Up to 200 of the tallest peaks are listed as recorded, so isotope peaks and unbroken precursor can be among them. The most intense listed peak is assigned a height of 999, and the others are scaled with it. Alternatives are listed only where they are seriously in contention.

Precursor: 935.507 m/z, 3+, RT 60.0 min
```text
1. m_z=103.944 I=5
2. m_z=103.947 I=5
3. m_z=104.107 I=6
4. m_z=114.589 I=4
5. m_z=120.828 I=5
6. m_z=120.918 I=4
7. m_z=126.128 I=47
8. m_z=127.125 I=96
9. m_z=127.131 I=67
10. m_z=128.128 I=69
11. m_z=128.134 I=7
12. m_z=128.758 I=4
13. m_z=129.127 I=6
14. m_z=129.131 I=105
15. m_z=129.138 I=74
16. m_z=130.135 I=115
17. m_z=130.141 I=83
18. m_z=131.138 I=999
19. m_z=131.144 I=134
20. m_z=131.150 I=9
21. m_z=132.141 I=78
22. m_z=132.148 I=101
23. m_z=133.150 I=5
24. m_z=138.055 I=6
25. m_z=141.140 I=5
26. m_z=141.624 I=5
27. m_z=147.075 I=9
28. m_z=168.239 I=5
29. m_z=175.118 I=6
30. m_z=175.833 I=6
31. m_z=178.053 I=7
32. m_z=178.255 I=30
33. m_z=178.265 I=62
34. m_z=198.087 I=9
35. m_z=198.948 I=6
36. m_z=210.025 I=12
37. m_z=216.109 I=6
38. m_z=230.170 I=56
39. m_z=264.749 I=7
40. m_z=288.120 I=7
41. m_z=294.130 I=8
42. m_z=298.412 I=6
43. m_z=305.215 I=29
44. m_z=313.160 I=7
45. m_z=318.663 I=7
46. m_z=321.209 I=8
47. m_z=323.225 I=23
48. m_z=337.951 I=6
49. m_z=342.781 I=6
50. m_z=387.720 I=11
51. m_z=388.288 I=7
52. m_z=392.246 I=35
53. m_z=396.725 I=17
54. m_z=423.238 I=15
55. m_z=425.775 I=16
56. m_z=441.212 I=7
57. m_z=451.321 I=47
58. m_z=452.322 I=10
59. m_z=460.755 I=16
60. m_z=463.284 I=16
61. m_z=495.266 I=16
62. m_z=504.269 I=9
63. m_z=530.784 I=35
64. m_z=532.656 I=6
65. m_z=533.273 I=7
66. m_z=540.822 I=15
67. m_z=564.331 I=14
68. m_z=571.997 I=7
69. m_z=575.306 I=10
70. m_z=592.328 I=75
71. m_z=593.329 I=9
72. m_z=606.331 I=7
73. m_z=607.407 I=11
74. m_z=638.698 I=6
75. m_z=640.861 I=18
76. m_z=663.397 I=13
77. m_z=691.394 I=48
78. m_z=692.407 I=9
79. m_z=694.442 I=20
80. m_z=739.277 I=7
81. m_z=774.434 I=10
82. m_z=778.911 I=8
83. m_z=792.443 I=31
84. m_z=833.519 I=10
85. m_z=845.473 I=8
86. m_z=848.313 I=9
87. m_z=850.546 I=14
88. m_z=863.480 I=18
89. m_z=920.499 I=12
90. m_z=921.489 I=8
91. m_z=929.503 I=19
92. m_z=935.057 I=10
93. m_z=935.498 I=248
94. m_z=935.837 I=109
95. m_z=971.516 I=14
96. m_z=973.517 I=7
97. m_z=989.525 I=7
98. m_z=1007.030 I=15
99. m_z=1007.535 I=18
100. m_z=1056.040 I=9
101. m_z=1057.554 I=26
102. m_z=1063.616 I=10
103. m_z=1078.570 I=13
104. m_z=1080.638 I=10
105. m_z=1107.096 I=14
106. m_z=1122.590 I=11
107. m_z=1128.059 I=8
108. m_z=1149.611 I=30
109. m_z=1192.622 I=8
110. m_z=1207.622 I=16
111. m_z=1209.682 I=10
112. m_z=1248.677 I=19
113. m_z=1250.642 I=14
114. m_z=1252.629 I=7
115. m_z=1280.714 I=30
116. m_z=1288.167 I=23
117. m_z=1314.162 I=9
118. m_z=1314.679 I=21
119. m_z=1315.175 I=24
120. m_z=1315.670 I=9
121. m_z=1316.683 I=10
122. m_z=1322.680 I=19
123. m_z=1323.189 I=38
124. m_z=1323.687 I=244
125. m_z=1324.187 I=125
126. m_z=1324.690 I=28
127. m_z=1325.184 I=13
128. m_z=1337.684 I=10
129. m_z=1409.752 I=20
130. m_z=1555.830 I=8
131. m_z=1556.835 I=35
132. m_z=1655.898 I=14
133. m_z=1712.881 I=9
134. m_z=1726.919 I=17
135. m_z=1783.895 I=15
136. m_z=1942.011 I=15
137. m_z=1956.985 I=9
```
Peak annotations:
451.32: y1+
607.41: y3+
694.44: y4+
850.55: y5+
425.78: y5++
1080.64: y7+
540.82: y7++
1209.68: y8+
1280.71: y9+
640.86: y9++
1409.75: y10+
1556.84: y11+
778.91: y11++
1655.90: y12+
1726.92: y13+
1942.01: y16+
971.52: y16++
1007.03: y17++
1057.55: y18++
1107.10: y19++
392.25: b1+
463.28: b2+
592.33: b3+
691.39: b4+
792.44: b5+
863.48: b6+
920.50: b7+
1078.57: b9+
1149.61: b10+
1248.68: b11+
1056.04: b18++
1128.06: b20++
833.52: y5-NH3+
1063.62: y7-NH3+
774.43: b5-H2O+
845.47: b6-H2O+
989.53: b8-H2O+
564.33: a3+
663.40: a4+
929.50: p-H2O+++
935.50: p+++
305.22: cleaved tag
126.13: reporter ion
127.13: reporter ion
127.13: reporter ion
128.13: reporter ion
128.13: reporter ion
129.13: reporter ion
129.13: reporter ion
129.14: reporter ion
130.14: reporter ion
130.14: reporter ion
131.14: reporter ion
131.14: reporter ion
131.15: reporter ion
132.14: reporter ion
132.15: reporter ion
133.15: reporter ion
452.32: y1+ isotope
593.33: b3+ isotope
935.84: p+++ isotope
1007.54: y17++ isotope
Match: [TMTpro]-SAEVTAGSAAVFEAETERSGVK[TMTpro]
Probability: 99%
Mods: a TMTpro tag on the N-terminus and a TMTpro tag on K22
Elemental formula: C108[13C]14H200N28[15N]4O42
Theoretical neutral mass: 2803.4849 Da
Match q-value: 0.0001
Taxon: Mus musculus
Neutral mass: 2803.499 Da

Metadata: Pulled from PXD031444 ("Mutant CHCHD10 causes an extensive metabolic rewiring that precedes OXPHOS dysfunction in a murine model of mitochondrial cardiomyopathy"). The analysed material came from Mus musculus. Sample details: material: heart. Enzymatic digestion was performed using trypsin. For these measurements the instrument was Orbitrap Fusion Lumos and fragmentation was done by HCD.